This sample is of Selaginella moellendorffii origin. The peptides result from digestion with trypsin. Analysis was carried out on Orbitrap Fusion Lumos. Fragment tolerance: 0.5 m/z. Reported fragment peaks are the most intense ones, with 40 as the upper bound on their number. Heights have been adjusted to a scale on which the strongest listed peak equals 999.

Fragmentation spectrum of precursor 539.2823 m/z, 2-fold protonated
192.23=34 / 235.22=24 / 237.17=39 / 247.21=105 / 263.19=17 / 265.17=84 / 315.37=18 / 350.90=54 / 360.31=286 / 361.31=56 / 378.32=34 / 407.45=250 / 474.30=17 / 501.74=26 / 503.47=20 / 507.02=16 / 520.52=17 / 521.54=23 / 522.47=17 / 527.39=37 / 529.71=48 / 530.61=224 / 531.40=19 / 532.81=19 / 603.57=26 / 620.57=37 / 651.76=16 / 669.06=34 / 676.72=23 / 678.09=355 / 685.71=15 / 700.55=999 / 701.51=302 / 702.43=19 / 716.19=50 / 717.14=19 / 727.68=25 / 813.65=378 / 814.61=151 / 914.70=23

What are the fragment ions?
a2 at 237.17; b2-H2O at 247.21; b2 at 265.17; y6^2 at 350.90; b3-H2O at 360.31; b3-H2O M+1 at 361.31; b3 at 378.32; y7^2 at 407.45; parent-H2O^2 at 530.61; y5 at 603.57; y6 at 700.55; y6 M+1 at 701.51; y7 at 813.65; y7 M+1 at 814.61; y8 at 914.70

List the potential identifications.
YTLPEEGLR
Match probability: 0.99